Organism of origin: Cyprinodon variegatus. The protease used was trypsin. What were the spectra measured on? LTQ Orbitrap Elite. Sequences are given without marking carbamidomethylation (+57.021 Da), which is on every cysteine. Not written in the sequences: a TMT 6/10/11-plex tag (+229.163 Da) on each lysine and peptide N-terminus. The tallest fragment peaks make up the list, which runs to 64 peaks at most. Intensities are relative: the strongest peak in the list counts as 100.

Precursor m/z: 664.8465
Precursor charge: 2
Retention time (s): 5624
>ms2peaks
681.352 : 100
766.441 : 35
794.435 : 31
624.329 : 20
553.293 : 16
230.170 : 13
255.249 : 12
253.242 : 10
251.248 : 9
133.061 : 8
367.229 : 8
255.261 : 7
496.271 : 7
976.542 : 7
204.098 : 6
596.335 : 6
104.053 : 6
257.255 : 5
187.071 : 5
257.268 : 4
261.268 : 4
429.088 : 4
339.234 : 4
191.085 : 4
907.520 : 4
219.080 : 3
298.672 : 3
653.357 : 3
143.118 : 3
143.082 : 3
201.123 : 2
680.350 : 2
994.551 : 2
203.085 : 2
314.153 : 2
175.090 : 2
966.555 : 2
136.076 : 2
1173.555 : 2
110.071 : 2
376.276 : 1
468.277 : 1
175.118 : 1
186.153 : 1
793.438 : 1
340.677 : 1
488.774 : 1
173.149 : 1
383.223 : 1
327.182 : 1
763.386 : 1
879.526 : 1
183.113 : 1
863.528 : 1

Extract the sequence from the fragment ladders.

Taking the precursor at m/z 664.8465 with its charge of 2+, we get a neutral mass of 1327.678 Da.

The b ions, taken from the N-terminus, build up from a proton (1.007):
b1 367.229: +366.222 = H with the terminal +229.16
b2 496.271: +129.042 = E
b3 553.293: +57.022 = G
b4 624.329: +71.036 = A
b5 681.352: +57.023 = G
b6 794.435: +113.083 = L/I
b7 907.520: +113.085 = L/I
b8 994.551: +87.031 = S
(MH+ - H2O) less the final b ion: 316.12 = tentatively C(+57.02) + R, order unknown

Putting the steps together: HEGAGLLS<316.12>. This is not a full sequence. Each L may be isoleucine.

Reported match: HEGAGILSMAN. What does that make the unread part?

Gap 316.12 -> MAN (316.121)
The peptide's calculated mass is 1327.676 Da.

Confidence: 99%
Ion assignments: 133.061: y1 +N, 204.098: y2 +A, 367.229: b1 +H, 496.271: b2 +E, 553.293: b3 +G, 624.329: b4 +A, 681.352: b5 +G, 794.435: b6 +I, 907.520: b7 +L, 994.551: b8 +S, 187.071: y2-NH3, 976.542: b8-H2O, 488.774: b8-H2O++, 339.234: a1, 468.277: a2, 596.335: a4, 653.357: a5, 766.441: a6, 879.526: a7, 966.555: a8, 175.090: internal MA-CO, 183.113: internal LS-H2O, 191.085: internal SM-CO, 201.123: internal LS, 203.085: internal MA, 219.080: internal SM, 104.053: immonium M, 110.071: immonium H, 230.170: tag ion